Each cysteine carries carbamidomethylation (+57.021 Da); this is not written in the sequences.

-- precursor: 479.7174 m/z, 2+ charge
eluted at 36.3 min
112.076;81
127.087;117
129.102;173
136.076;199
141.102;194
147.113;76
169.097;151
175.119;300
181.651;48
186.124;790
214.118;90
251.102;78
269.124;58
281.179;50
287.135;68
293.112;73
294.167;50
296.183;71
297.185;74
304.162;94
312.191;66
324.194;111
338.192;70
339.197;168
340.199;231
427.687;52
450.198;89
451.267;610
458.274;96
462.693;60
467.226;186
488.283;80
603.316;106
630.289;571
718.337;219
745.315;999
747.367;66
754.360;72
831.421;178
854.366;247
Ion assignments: 175.119 [y_1], 304.162 [y_2], 467.226 [y_3], 630.289 [y_4], 745.315 [y_5], 214.118 [b_2], 287.135 [y_2-NH3], 450.198 [y_3-NH3], 186.124 [a_2], 293.112 [int. YE], 136.076 [immonium Y]
Assignment: NVDYYER
Match confidence: 0.99
Modifications: none
Monoisotopic mass: 957.4192 Da
Matched intensity: 49%
Bonds covered: 5 of 6
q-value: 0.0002
From protein: Uncharacterized glycosyl hydrolase Rv3401 (Rv3401, P9WN13)

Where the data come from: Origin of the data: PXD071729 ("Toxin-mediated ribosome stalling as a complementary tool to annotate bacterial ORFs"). The sample was sourced from Mycobacterium tuberculosis H37Rv. Digestion: trypsin. Instrument | Orbitrap Eclipse.